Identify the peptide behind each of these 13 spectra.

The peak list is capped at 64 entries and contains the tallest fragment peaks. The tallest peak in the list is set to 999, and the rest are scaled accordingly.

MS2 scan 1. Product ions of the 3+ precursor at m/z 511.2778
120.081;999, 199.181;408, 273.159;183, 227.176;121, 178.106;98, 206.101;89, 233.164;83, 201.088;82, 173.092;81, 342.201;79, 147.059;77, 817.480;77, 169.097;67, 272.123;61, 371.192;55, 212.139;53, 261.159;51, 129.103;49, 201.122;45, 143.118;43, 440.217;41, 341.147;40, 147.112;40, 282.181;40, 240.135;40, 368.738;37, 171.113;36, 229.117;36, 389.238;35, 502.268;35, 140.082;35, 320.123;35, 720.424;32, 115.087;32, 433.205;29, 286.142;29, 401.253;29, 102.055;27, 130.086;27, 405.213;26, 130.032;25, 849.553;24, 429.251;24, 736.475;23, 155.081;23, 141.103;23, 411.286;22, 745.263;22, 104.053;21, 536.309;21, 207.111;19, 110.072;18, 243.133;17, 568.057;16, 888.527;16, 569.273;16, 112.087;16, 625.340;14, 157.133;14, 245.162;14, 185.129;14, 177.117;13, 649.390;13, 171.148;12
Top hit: AEAVVC[+71.0371]APALFLEK, 0.90
Fragment ions: 147.11 -> y1; 389.24 -> y3; 536.31 -> y4; 649.39 -> y5; 720.42 -> y6; 817.48 -> y7; 201.09 -> b2; 272.12 -> b3; 371.19 -> b4; 129.10 -> y1-H2O; 130.09 -> y1-NH3; 173.09 -> a2; 240.14 -> int(APA); 282.18 -> int(PAL); 429.25 -> int(PALF); 102.06 -> imm(E); 120.08 -> imm(F)

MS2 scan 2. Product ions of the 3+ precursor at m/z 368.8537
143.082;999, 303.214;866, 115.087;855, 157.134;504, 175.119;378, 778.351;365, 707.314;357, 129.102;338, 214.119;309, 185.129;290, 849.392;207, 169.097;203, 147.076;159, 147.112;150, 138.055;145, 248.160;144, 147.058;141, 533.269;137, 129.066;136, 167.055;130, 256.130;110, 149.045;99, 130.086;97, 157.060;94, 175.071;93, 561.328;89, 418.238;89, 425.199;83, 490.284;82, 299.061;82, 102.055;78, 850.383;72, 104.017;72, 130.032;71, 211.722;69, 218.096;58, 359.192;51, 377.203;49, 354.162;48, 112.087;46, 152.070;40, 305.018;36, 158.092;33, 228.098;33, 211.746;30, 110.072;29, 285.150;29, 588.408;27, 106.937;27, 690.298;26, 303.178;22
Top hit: IAAAAC[+71.0371]DDKR, 0.90
Fragment ions: 175.12 -> y1; 303.21 -> y2; 418.24 -> y3; 533.27 -> y4; 707.31 -> y5; 354.16 -> y5²⁺; 778.35 -> y6; 849.39 -> y7; 425.20 -> y7²⁺; 185.13 -> b2; 158.09 -> y1-NH3; 157.13 -> a2; 214.12 -> int(AAA); 112.09 -> imm(R-NH3)

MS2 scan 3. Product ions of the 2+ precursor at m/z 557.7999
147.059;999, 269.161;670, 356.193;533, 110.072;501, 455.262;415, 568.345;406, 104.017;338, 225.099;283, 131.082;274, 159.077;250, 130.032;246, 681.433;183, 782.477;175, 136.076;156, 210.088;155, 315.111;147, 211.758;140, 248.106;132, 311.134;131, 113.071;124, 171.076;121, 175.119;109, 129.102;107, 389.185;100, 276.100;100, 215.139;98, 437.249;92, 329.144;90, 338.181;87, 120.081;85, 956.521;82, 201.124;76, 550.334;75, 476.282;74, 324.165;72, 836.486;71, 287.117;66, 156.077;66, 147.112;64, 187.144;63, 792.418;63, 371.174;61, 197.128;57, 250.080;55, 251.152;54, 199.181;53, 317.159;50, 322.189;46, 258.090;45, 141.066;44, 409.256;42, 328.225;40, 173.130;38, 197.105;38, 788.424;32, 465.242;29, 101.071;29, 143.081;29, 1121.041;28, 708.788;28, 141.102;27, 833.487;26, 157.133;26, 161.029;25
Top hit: GTC[+71.0371]TLIVSHI, 0.90
Fragment ions: 269.16 -> y2; 356.19 -> y3; 455.26 -> y4; 568.35 -> y5; 681.43 -> y6; 782.48 -> y7; 956.52 -> y8; 159.08 -> b2; 251.15 -> y2-H2O; 338.18 -> y3-H2O; 437.25 -> y4-H2O; 550.33 -> y5-H2O; 141.07 -> b2-H2O; 315.11 -> b3-H2O; 131.08 -> a2; 187.14 -> int(TL-CO); 197.11 -> int(SH-CO); 197.13 -> int(TL-H2O); 215.14 -> int(TL); 225.10 -> int(SH); 248.11 -> int(TC[+71.0371]-CO); 258.09 -> int(TC[+71.0371]-H2O); 276.10 -> int(TC[+71.0371]); 324.17 -> int(VSH); 328.23 -> int(TLI); 371.17 -> int(C[+71.0371]TL-H2O); 389.19 -> int(C[+71.0371]TL); 110.07 -> imm(H)

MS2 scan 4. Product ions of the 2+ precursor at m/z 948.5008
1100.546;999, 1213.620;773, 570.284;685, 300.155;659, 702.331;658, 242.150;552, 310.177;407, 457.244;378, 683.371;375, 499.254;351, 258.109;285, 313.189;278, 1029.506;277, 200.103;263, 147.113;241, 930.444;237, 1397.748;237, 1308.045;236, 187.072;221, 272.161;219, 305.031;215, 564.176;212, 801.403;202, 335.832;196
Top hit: DAIQAALLAVEVC[+71.0371]AFYK, 0.90
Fragment ions: 147.11 -> y1; 310.18 -> y2; 457.24 -> y3; 702.33 -> y5; 801.40 -> y6; 930.44 -> y7; 1029.51 -> y8; 1100.55 -> y9; 1213.62 -> y10; 1397.75 -> y12; 187.07 -> b2; 300.16 -> b3; 499.25 -> b5; 570.28 -> b6; 683.37 -> b7; 272.16 -> a3; 200.10 -> int(QA); 242.15 -> int(IQ); 313.19 -> int(AIQ)

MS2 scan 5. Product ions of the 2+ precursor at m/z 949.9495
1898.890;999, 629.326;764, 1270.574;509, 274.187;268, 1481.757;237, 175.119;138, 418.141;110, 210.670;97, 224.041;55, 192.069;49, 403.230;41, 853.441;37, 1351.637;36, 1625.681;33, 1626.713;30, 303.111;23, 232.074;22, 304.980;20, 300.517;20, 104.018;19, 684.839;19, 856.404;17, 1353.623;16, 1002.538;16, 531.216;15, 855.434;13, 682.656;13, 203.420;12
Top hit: C[+71.0371]GADIPIEERDPEEVR, 0.90
Fragment ions: 175.12 -> y1; 274.19 -> y2; 403.23 -> y3; 629.33 -> y5; 684.84 -> y11²⁺; 1481.76 -> y12; 232.07 -> b2; 303.11 -> b3; 418.14 -> b4; 531.22 -> b5; 1270.57 -> b11; 1351.64 -> y11-NH3; 1898.89 -> parent

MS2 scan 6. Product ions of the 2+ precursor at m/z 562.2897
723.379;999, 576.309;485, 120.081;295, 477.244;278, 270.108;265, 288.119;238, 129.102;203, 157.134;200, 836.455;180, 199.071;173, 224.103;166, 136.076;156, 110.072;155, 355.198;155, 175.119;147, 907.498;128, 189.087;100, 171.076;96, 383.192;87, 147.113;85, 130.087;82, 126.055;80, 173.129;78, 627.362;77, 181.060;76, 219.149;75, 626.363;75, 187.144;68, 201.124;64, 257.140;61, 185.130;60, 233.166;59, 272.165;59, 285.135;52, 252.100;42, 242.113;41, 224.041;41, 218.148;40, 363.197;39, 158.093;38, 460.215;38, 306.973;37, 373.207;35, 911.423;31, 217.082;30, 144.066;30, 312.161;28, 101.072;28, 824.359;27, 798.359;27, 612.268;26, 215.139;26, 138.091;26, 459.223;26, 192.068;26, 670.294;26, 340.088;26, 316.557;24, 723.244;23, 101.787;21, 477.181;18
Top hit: ESAIFVNTSR, 0.99
Fragment ions: 175.12 -> y1; 363.20 -> y3; 477.24 -> y4; 576.31 -> y5; 723.38 -> y6; 836.46 -> y7; 907.50 -> y8; 217.08 -> b2; 288.12 -> b3; 158.09 -> y1-NH3; 460.22 -> y4-NH3; 199.07 -> b2-H2O; 270.11 -> b3-H2O; 383.19 -> b4-H2O; 189.09 -> a2; 157.13 -> int(AI-CO); 185.13 -> int(AI); 120.08 -> imm(F)

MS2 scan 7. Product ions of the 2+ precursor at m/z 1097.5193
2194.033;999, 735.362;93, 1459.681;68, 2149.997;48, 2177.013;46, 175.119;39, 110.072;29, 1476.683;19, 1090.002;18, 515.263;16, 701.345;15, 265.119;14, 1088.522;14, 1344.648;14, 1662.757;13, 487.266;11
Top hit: TYLHWMENIRDWC[+71.0371]ISR, 0.90
Fragment ions: 175.12 -> y1; 735.36 -> y5; 265.12 -> b2; 515.26 -> b4; 701.35 -> b5; 1344.65 -> b10; 1459.68 -> b11; 1476.68 -> y11-NH3; 1662.76 -> y12-NH3; 487.27 -> a4; 1088.52 -> parent-H2O²⁺; 2194.03 -> parent; 110.07 -> imm(H)

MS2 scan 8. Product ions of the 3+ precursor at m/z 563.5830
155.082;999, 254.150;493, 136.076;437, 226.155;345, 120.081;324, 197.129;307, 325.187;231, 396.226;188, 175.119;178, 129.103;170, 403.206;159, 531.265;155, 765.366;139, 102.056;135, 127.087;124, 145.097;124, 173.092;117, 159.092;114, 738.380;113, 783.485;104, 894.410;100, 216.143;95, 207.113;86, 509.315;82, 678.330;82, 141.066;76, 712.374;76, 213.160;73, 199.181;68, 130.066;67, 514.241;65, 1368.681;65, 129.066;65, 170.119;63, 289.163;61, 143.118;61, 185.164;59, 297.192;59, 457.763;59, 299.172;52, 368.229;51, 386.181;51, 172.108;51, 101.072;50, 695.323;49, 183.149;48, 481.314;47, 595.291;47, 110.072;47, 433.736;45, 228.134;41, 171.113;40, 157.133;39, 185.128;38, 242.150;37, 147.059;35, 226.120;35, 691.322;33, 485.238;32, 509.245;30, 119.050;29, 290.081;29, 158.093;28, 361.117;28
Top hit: TAVDC[+71.0371]AYESFQNGGR, 0.90
Fragment ions: 175.12 -> y1; 289.16 -> y3; 403.21 -> y4; 531.27 -> y5; 678.33 -> y6; 765.37 -> y7; 894.41 -> y8; 173.09 -> b2; 158.09 -> y1-NH3; 386.18 -> y4-NH3; 514.24 -> y5-NH3; 155.08 -> b2-H2O; 254.15 -> b3-H2O; 145.10 -> a2; 143.12 -> int(AV-CO); 171.11 -> int(AV); 290.08 -> int(DC[+71.0371]); 361.12 -> int(DC[+71.0371]A); 101.07 -> imm(Q); 102.06 -> imm(E); 120.08 -> imm(F); 136.08 -> imm(Y)

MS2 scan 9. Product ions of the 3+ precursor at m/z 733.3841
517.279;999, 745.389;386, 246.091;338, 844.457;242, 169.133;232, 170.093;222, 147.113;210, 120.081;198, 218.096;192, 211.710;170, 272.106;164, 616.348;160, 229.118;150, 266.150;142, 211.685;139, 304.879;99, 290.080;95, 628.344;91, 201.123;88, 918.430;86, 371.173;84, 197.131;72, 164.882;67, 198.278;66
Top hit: NMLGLVC[+71.0371]DPVAGLVEVPC[+71.0371]VK, 0.90
Fragment ions: 147.11 -> y1; 517.28 -> y4; 616.35 -> y5; 745.39 -> y6; 844.46 -> y7; 246.09 -> b2; 628.34 -> b6; 218.10 -> a2; 201.12 -> int(VE-CO); 229.12 -> int(VE); 272.11 -> int(PC[+71.0371]); 290.08 -> int(C[+71.0371]D); 371.17 -> int(VPC[+71.0371])

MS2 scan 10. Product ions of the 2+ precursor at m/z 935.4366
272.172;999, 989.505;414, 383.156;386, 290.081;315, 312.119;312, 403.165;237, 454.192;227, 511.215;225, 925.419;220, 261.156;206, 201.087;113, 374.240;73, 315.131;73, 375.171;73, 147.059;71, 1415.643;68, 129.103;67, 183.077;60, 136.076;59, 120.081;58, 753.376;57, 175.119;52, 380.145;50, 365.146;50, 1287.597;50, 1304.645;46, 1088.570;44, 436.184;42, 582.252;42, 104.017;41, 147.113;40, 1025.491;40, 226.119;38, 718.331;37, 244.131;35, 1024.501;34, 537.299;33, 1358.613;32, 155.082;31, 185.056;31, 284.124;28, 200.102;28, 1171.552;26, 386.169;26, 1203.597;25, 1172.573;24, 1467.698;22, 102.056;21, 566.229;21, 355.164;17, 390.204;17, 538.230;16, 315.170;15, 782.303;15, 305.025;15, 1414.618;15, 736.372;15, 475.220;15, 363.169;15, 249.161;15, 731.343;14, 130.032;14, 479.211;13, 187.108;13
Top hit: C[+71.0371]DIYTDVPGVFTTDPR, 0.90
Fragment ions: 175.12 -> y1; 272.17 -> y2; 989.51 -> y9; 1088.57 -> y10; 1203.60 -> y11; 1304.65 -> y12; 1467.70 -> y13; 290.08 -> b2; 403.17 -> b3; 566.23 -> b4; 782.30 -> b6; 147.06 -> a1; 375.17 -> a3; 538.23 -> a4; 155.08 -> int(PG); 380.15 -> int(YTD); 479.21 -> int(YTDV); 120.08 -> imm(F); 136.08 -> imm(Y)

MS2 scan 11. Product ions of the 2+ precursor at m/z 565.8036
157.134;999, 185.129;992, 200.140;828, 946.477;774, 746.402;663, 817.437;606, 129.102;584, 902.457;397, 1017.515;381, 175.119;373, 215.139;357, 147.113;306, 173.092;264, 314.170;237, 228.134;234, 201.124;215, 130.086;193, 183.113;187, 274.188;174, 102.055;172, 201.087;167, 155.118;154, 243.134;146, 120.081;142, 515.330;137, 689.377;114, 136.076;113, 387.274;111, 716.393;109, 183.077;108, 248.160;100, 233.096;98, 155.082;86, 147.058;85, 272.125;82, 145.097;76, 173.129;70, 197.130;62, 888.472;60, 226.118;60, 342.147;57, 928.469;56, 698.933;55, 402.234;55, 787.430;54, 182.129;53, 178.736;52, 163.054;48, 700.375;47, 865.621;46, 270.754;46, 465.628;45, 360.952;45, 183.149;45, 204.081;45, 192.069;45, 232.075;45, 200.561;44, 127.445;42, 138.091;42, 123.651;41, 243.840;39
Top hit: LAEAGC[+71.0371]QIVR, 0.90
Fragment ions: 175.12 -> y1; 274.19 -> y2; 387.27 -> y3; 515.33 -> y4; 689.38 -> y5; 746.40 -> y6; 817.44 -> y7; 946.48 -> y8; 1017.52 -> y9; 185.13 -> b2; 314.17 -> b3; 928.47 -> y8-H2O; 157.13 -> a2; 173.09 -> int(AE-CO); 183.08 -> int(AE-H2O); 201.09 -> int(AE); 204.08 -> int(GC[+71.0371]-CO); 232.08 -> int(GC[+71.0371]); 272.13 -> int(AEA); 102.06 -> imm(E)

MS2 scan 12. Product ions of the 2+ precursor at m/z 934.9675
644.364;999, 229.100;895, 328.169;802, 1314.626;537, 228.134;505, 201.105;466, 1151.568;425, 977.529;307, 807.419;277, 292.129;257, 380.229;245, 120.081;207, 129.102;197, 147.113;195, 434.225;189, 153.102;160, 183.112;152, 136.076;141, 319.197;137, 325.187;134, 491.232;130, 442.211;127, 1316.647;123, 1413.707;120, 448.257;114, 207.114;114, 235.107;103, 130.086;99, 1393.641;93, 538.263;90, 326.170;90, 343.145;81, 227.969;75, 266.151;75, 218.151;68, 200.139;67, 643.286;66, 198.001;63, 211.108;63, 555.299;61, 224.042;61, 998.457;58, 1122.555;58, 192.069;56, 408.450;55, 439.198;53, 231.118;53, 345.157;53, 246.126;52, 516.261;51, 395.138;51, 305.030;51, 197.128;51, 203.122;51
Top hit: LNPMVYC[+71.0371]GLYPIDTAK, 0.90
Fragment ions: 147.11 -> y1; 218.15 -> y2; 319.20 -> y3; 434.23 -> y4; 644.36 -> y6; 807.42 -> y7; 977.53 -> y9; 1151.57 -> y10; 1314.63 -> y11; 1413.71 -> y12; 228.13 -> b2; 325.19 -> b3; 555.30 -> b5; 129.10 -> y1-H2O; 130.09 -> y1-NH3; 211.11 -> b2-NH3; 439.20 -> b4-NH3; 538.26 -> b5-NH3; 200.14 -> a2; 201.11 -> int(PM-CO); 203.12 -> int(MV-CO); 229.10 -> int(PM); 231.12 -> int(MV); 326.17 -> int(PID); 328.17 -> int(PMV); 343.15 -> int(NPM); 345.16 -> int(C[+71.0371]GL); 395.14 -> int(YC[+71.0371]G); 442.21 -> int(NPMV); 491.23 -> int(PMVY); 136.08 -> imm(Y)

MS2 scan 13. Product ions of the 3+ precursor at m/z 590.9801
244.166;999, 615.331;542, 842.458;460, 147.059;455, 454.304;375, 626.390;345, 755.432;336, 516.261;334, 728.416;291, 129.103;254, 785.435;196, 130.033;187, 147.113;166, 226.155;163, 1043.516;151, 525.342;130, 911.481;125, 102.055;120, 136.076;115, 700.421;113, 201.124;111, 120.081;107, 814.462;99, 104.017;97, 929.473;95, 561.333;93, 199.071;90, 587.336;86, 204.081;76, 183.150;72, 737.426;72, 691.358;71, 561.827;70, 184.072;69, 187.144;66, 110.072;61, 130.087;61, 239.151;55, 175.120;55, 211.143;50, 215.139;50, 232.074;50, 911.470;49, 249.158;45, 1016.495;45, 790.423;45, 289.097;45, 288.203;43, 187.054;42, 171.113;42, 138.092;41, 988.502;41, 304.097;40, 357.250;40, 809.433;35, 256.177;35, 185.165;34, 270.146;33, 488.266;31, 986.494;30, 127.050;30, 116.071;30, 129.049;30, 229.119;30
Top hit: VRMEVLGGC[+71.0371]ETAPLPK, 0.90
Fragment ions: 147.11 -> y1; 244.17 -> y2; 357.25 -> y3; 454.30 -> y4; 525.34 -> y5; 626.39 -> y6; 755.43 -> y7; 929.47 -> y8; 986.49 -> y9; 1043.52 -> y10; 256.18 -> b2; 516.26 -> b4; 615.33 -> b5; 728.42 -> b6; 785.44 -> b7; 842.46 -> b8; 1016.50 -> b9; 129.10 -> y1-H2O; 130.09 -> y1-NH3; 226.16 -> y2-H2O; 737.43 -> y7-H2O; 911.47 -> y8-H2O; 239.15 -> b2-NH3; 120.08 -> b2-NH3²⁺; 488.27 -> a4; 587.34 -> a5; 700.42 -> a6; 814.46 -> a8; 988.50 -> a9; 171.11 -> int(LG); 183.15 -> int(PL-CO); 201.12 -> int(EV-CO); 204.08 -> int(GC[+71.0371]-CO); 211.14 -> int(PL); 229.12 -> int(EV); 232.07 -> int(GC[+71.0371]); 270.15 -> int(TAP); 289.10 -> int(GGC[+71.0371]); 304.10 -> int(C[+71.0371]E); 102.06 -> imm(E)

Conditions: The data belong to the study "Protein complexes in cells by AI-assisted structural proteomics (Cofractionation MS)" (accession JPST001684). Sampled organism(s): Bacillus subtilis subsp. subtilis str. 168. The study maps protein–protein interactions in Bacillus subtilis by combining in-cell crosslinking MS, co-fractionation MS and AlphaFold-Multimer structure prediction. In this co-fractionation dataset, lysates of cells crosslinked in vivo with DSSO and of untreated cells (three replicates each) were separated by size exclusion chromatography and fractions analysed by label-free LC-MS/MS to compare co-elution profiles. The sample was digested using trypsin. Tandem mass spectra were obtained on Q Exactive.